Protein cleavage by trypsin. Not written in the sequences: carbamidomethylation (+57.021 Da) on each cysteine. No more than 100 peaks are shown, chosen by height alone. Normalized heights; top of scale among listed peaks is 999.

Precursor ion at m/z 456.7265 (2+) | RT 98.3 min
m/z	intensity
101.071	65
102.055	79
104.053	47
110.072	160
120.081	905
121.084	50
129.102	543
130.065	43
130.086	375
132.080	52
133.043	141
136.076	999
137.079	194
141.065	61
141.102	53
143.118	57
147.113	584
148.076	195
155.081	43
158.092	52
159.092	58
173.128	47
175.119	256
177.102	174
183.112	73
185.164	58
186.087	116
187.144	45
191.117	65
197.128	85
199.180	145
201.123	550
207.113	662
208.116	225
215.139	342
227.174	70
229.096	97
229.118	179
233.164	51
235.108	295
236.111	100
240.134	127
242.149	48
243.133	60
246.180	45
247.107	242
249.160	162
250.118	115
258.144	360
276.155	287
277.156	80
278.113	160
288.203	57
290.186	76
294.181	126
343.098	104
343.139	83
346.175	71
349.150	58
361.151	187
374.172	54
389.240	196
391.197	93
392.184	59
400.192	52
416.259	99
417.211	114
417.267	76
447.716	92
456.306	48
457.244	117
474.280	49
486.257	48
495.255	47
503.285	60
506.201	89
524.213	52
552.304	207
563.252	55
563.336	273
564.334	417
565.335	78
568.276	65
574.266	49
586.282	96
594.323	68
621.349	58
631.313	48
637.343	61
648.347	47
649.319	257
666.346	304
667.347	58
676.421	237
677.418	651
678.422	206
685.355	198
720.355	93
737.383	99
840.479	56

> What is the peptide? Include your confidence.
* (+27.99)-FANYIEK (85%)

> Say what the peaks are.
immonium E: 102.055
immonium F: 120.081
immonium F 13C: 121.084
y(1)-18: 129.102
y(1)-17: 130.086
immonium Y: 136.076
immonium Y 13C: 137.079
y(1): 147.113
a(1): 148.076
b(2)-18: 229.096
b(2): 247.107
y(2)-18: 258.144
y(2): 276.155
y(2) 13C: 277.156
b(3)-18: 343.139
internal-ANY: 349.150
b(3): 361.151
y(3): 389.240
internal-NYI: 391.197
b(4)-18: 506.201
b(4): 524.213
y(4): 552.304
y(5)-17: 649.319
y(5): 666.346
y(5) 13C: 667.347
y(6)-17: 720.355
y(6): 737.383

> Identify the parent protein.
Desmin (Des, P31001), residues 118 to 124.

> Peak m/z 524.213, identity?
The m/z 524.213 peak is b(4), meaning the first 4 residues (FANY), charge 1+.

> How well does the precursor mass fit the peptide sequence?
The calculated m/z equals 456.7267; accordingly, the error equals -0.5 ppm.

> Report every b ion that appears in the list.
b2, b3 and b4.